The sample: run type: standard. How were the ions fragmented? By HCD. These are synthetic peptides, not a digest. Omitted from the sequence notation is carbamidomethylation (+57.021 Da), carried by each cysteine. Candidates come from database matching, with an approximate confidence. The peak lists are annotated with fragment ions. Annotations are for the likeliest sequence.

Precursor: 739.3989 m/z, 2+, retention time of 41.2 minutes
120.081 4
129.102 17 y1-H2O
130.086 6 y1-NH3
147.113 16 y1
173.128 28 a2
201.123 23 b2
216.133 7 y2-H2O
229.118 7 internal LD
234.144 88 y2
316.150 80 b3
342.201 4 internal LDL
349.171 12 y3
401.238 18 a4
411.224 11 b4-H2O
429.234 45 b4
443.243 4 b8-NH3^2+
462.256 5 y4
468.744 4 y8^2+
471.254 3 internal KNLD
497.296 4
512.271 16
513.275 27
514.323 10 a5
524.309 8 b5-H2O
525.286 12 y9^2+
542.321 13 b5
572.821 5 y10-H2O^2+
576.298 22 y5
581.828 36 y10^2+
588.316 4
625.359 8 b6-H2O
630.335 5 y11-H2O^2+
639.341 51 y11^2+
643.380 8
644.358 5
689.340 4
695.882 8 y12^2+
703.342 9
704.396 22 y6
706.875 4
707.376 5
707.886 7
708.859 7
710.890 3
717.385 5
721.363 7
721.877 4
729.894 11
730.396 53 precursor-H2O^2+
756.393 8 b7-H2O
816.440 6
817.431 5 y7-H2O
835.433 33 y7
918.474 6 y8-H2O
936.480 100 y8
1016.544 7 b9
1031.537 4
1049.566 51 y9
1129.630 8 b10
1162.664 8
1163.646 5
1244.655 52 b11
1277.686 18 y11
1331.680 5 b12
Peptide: SLDLLTMKNLDSK
Confidence: firm, 99%
Close rivals: none found
Precursor mass error: -1.7 ppm | Explained intensity: 85% | Observed mass: 1476.783 Da | Order not fixed by the main ion series: none